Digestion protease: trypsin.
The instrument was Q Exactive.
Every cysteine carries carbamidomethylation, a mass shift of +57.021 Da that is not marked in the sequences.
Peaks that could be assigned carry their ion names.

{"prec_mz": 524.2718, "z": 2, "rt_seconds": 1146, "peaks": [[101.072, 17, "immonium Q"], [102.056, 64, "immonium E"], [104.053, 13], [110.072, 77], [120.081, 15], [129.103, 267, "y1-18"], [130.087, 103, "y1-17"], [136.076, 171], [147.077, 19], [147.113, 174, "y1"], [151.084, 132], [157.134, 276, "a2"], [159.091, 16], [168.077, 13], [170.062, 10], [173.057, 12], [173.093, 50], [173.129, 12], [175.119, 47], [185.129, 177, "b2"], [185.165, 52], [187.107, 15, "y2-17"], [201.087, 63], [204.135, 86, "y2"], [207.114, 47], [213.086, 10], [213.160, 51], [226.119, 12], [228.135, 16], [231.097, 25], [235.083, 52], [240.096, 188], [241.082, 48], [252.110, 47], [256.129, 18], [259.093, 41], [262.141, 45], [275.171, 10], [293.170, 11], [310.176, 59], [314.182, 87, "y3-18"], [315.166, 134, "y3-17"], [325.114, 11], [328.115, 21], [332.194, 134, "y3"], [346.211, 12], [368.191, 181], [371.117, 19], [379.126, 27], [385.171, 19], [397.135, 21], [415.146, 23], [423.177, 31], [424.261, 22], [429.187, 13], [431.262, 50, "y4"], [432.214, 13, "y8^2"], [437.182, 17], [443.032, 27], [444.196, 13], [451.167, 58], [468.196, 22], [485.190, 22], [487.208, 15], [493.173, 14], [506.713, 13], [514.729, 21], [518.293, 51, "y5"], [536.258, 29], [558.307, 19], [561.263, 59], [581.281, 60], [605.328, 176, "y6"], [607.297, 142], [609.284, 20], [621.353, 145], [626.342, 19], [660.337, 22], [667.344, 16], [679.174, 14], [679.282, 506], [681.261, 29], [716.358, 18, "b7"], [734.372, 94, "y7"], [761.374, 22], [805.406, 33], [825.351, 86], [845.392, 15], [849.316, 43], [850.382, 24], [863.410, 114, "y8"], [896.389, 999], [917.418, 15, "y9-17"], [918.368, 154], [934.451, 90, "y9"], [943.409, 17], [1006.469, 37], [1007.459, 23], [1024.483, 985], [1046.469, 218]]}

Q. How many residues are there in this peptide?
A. Its length is 10 residues.

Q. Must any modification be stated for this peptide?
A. None.

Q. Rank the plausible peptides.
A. LAEESSVQGK - 0.99

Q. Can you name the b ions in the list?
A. b2 and b7.

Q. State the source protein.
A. HAMP domain protein (TPHV1_30167, A0A0B7GXF6, Treponema phagedenis), residues 27 to 36; the same sequence is also encoded elsewhere (other genes: 4).

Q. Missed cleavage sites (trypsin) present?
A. None were missed.

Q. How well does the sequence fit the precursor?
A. The deviation from the calculated m/z of 524.2695 is +4.4 ppm.